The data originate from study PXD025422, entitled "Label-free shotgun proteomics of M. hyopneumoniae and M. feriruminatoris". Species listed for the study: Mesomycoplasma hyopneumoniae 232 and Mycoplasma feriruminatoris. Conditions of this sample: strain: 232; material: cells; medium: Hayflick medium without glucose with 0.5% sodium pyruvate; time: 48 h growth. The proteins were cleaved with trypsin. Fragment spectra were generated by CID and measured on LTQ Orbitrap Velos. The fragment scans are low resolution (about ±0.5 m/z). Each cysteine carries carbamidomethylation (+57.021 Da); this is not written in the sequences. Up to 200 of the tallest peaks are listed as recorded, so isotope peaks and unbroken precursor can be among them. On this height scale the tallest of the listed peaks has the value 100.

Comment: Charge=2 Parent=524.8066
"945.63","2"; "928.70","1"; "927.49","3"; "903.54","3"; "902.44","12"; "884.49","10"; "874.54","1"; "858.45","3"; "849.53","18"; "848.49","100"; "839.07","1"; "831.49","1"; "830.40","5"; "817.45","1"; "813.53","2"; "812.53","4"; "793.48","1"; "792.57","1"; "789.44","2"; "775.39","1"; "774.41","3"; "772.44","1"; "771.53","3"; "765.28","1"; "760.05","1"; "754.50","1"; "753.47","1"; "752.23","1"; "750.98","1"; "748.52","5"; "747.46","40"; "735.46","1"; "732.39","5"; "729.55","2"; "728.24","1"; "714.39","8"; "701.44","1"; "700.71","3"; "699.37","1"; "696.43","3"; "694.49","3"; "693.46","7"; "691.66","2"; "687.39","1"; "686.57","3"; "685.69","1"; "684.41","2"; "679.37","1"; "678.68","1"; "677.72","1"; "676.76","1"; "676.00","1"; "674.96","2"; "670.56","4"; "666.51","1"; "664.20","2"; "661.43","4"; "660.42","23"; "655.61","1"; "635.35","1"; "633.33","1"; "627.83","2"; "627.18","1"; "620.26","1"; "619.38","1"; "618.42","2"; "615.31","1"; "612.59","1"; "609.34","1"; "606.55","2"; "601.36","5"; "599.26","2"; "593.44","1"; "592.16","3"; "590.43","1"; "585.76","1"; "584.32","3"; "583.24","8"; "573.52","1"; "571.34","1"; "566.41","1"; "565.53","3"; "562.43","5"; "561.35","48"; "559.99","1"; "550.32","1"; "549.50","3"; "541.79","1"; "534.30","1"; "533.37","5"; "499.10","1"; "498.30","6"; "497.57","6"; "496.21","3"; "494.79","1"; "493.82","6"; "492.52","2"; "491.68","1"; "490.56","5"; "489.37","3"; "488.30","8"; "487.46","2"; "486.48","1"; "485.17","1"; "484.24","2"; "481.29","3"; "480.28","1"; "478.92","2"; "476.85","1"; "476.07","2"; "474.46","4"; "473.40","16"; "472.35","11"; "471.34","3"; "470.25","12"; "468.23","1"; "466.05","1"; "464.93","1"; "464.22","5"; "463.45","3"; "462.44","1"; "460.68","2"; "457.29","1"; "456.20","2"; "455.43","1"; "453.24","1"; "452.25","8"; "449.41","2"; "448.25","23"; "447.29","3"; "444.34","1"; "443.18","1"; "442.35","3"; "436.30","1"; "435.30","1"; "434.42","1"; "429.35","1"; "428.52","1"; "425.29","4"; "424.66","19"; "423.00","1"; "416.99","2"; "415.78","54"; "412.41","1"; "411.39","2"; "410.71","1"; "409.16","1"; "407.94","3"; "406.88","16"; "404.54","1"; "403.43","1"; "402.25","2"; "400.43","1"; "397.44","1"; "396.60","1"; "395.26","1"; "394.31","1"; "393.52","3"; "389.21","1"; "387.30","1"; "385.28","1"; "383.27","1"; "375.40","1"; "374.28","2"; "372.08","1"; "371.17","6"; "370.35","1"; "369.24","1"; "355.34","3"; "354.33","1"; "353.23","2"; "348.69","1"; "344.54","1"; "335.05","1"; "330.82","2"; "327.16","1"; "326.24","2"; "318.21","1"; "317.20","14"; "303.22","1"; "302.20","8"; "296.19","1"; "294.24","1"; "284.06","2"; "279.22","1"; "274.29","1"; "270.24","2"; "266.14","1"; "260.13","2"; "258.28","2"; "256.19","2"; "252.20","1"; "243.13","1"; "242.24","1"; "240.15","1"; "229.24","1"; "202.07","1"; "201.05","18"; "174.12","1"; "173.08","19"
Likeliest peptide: SLTSVLMGIK
P(correct): 99%
Mods: none | Elemental formula: C46H85N11O14S | Theoretical neutral mass: 1047.5998 Da | Precursor mass error: -1.1 ppm | Bond coverage: 8 of 9 | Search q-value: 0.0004 | Species: Mesomycoplasma hyopneumoniae | Termini: one end was not made by the enzyme
Assigned peaks: a2 (173.08), b2 (201.05), y2 (260.13), b3 (302.20), y3 (317.20), b4-H2O (371.17), b4-H2O isotope (372.08), y8-H2O++ (415.78), y8++ (424.66), y4 (448.25), y4 isotope (449.41), b5-H2O (470.25), b5-H2O isotope (471.34), y9-H2O++ (472.35), b5 (488.30), b5 isotope (489.37), y5 (561.35), y5 isotope (562.43), b6 (601.36), y6 (660.42), y6 isotope (661.43), b7-H2O (714.39), b7 (732.39), y7 (747.46), y7 isotope (748.52), y8 (848.49), y8 isotope (849.53), b9-H2O (884.49), b9 (902.44), b9 isotope (903.54)